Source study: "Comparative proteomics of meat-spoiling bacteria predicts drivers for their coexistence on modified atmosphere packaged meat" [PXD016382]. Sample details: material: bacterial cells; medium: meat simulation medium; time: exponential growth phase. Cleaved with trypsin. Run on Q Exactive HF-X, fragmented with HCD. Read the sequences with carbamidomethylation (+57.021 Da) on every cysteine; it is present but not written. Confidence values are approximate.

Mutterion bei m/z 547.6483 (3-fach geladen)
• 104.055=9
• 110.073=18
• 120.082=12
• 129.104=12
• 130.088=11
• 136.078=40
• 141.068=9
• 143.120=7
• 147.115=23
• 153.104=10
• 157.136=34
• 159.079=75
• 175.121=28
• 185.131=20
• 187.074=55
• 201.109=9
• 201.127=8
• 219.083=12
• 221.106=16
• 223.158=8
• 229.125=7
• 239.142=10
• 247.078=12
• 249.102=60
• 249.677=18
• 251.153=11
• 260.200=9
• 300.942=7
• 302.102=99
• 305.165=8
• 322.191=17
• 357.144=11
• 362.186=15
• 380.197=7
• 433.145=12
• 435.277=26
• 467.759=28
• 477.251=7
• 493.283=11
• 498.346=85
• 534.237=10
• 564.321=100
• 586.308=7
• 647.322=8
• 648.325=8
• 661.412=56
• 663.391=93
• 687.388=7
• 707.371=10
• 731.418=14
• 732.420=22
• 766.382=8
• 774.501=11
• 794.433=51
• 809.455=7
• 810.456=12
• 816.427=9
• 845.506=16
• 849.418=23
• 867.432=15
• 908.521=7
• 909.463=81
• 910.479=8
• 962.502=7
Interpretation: HIEISEGTIYPLLR
Assignment confidence: very strong
PTMs: none | Elemental formula: C75H121N19O22 | Matched intensity: 25% | Backbone bonds with an ion: 8 of 13 | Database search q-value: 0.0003
Labelled peaks:
• 104.055=9 "unassigned"
• 110.073=18 "immonium H"
• 120.082=12 "unassigned"
• 129.104=12 "unassigned"
• 130.088=11 "unassigned"
• 136.078=40 "immonium Y"
• 141.068=9 "unassigned"
• 143.120=7 "unassigned"
• 147.115=23 "unassigned"
• 153.104=10 "unassigned"
• 157.136=34 "unassigned"
• 159.079=75 "unassigned"
• 175.121=28 "y1"
• 185.131=20 "unassigned"
• 187.074=55 "unassigned"
• 201.109=9 "unassigned"
• 201.127=8 "unassigned"
• 219.083=12 "unassigned"
• 221.106=16 "unassigned"
• 223.158=8 "a2"
• 229.125=7 "unassigned"
• 239.142=10 "unassigned"
• 247.078=12 "unassigned"
• 249.102=60 "unassigned"
• 249.677=18 "y4²⁺"
• 251.153=11 "b2"
• 260.200=9 "unassigned"
• 300.942=7 "unassigned"
• 302.102=99 "unassigned"
• 305.165=8 "unassigned"
• 322.191=17 "unassigned"
• 357.144=11 "unassigned"
• 362.186=15 "b3-H2O"
• 380.197=7 "b3"
• 433.145=12 "unassigned"
• 435.277=26 "unassigned"
• 467.759=28 "unassigned"
• 477.251=7 "unassigned"
• 493.283=11 "b4"
• 498.346=85 "y4"
• 534.237=10 "unassigned"
• 564.321=100 "unassigned"
• 586.308=7 "unassigned"
• 647.322=8 "unassigned"
• 648.325=8 "unassigned"
• 661.412=56 "y5"
• 663.391=93 "unassigned"
• 687.388=7 "unassigned"
• 707.371=10 "unassigned"
• 731.418=14 "unassigned"
• 732.420=22 "unassigned"
• 766.382=8 "b7"
• 774.501=11 "y6"
• 794.433=51 "unassigned"
• 809.455=7 "unassigned"
• 810.456=12 "unassigned"
• 816.427=9 "unassigned"
• 845.506=16 "unassigned"
• 849.418=23 "b8-H2O"
• 867.432=15 "b8"
• 908.521=7 "unassigned"
• 909.463=81 "unassigned"
• 910.479=8 "unassigned"
• 962.502=7 "b9-H2O"